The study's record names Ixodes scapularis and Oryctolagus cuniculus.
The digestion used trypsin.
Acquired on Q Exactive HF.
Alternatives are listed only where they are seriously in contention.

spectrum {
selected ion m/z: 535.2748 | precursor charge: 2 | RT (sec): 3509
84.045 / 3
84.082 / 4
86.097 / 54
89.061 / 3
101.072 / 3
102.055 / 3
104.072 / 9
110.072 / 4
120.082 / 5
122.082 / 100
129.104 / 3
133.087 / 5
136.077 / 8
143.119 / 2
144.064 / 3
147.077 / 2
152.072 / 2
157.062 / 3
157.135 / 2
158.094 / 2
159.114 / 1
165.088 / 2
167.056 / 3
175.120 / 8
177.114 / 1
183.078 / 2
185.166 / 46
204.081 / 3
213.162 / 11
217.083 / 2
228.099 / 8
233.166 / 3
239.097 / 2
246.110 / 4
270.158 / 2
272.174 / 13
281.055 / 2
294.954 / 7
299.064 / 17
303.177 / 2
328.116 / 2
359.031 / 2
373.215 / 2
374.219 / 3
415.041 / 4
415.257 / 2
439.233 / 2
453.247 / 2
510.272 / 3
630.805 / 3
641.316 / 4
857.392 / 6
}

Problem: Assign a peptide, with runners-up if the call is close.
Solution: IVSEMAYTR
Match confidence: secure

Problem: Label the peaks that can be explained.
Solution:
84.045 imm E-18
86.097 imm L/I
102.055 imm E
136.077 imm Y
158.094 y(1)-17
175.120 y(1)
185.166 a(2)
213.162 b(2)
439.233 y(3)
510.272 y(4)
641.316 y(5)
857.392 y(7)